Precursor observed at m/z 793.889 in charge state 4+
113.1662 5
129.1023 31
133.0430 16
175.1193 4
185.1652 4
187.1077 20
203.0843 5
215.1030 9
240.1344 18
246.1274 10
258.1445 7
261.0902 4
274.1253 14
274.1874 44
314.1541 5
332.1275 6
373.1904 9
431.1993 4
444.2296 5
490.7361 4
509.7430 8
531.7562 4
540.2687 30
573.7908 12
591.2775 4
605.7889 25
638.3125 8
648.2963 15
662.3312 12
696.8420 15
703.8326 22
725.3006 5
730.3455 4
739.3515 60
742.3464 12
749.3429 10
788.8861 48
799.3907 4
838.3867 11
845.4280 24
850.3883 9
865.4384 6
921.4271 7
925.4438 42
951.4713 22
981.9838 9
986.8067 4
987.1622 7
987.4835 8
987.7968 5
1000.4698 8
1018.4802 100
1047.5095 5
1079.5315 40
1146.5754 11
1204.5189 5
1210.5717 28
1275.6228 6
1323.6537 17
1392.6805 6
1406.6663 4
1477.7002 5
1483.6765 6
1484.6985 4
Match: DVMQNHLLQMLC[Carbamidomethyl]LVAMEKPATTGSDDVR
Match probability: 0.99
Other contenders: n/a
Calculated mass: 3171.5185 Da
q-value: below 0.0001
Protein: Glucose-6-phosphate 1-dehydrogenase X (G6pdx, Q00612)
Residues: 258-285
Protein's organism: Mus musculus
Stretches of unproven order: D1-V2, M3-H6, S24-D26
Ions assigned: 1018.4802 y10, 739.3515 y14(2+), 788.8861 y15(2+), 274.1874 y2, 925.4438 y17(2+), 1079.5315 b9, 540.2687 b9(2+), 1210.5717 b10, 605.7889 b10(2+), 845.4280 y16(2+), 703.8326 y13(2+), 951.4713 b8, 187.1077 a2, 240.1344 int(EK-H2O), 1323.6537 b11, 133.0430 Imm-C(cam), 648.2963 y6, 742.3464 b12(2+), 573.7908 y11(2+), 662.3312 b11(2+), 838.3867 b7, 1146.5754 y11, 749.3429 y7, 373.1904 int(LQM), 981.9838 y18(2+), 215.1030 b2, 850.3883 y8, 638.3125 y12(2+), 1000.4698 y10-H2O, 509.7430 y10(2+), 921.4271 y9, 258.1445 int(EK), 1275.6228 y12, 1483.6765 b12, 332.1275 int(AME), 444.2296 int(C[Carbamidomethyl]LVA), 725.3006 b6, 1047.5095 y19(2+), 1477.7002 y14, 203.0843 int(AM), 730.3455 y14-H2O(2+), 175.1193 y1, 1406.6663 y13, 986.8067 y26(3+), 261.0902 int(ME), 591.2775 y5, 431.1993 int(VAME), 531.7562 b9-NH3(2+)

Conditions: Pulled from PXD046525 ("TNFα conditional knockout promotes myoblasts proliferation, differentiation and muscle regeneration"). The sample material stems from Mus musculus. Experimental condition: material: primary myoblasts; genotype: floxed control (Tnf flox); time: 2 days differentiation; extract: cytoplasmic protein fraction. Proteins were digested with trypsin. Recorded with HCD fragmentation (instrument: Orbitrap Exploris 480).